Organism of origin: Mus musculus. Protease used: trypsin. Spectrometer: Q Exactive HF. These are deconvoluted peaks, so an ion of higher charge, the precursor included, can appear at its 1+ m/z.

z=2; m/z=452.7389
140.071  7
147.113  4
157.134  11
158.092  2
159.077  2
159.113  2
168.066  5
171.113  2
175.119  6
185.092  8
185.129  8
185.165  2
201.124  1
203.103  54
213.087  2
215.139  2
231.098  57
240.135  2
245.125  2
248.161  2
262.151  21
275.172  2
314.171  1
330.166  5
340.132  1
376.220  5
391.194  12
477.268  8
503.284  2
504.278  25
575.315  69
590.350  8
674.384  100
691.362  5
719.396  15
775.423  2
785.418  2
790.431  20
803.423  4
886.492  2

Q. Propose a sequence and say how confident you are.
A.
#1 TEVAIESR: near certain

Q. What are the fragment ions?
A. {"y1": 175.119, "y2": 262.151, "y3": 391.194, "y4": 504.278, "y5": 575.315, "y6": 674.384, "y7": 803.423, "b2": 231.098, "b3": 330.166, "y1-NH3": 158.092, "y2-NH3": 245.125, "y7-H2O": 785.418, "b2-H2O": 213.087, "a2": 203.103, "int. AI-CO": 157.134, "int. VA": 171.113, "int. AI": 185.129, "int. AIE": 314.171}